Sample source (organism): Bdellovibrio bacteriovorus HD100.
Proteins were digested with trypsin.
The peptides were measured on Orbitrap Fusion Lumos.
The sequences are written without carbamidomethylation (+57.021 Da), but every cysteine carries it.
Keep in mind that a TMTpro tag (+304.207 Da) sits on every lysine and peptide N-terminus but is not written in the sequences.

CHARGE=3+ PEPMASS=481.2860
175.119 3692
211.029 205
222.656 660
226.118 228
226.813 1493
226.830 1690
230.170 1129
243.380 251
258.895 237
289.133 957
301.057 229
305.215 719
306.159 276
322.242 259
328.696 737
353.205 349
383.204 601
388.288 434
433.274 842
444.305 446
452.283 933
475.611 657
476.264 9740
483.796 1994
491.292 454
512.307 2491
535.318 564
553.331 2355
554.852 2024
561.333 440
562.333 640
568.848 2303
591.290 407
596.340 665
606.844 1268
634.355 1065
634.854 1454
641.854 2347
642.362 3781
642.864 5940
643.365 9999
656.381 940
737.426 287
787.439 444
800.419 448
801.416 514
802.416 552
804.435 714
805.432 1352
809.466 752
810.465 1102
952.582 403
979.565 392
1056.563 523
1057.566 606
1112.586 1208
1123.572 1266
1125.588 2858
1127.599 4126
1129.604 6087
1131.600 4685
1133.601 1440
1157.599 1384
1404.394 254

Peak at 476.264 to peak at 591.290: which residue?
The observed gap, 115.026, agrees with the residue mass of aspartate (D), 115.027.

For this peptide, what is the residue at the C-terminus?
R (arginine).

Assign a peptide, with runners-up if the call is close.
NKDGLMR
Estimated confidence: very high, 98%
Competing matches: none found

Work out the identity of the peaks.
175.119: y1
289.133: y2-NH3
305.215: whole tag
306.159: y2
475.611: parent-NH3(3+)
476.264: y4
483.796: b3(2+)
512.307: b4(2+)
568.848: b5(2+)
591.290: y5

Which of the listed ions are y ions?
y1, y2, y4 and y5.

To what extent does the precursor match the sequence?
Theory gives m/z 481.2862; the error is then -0.4 ppm.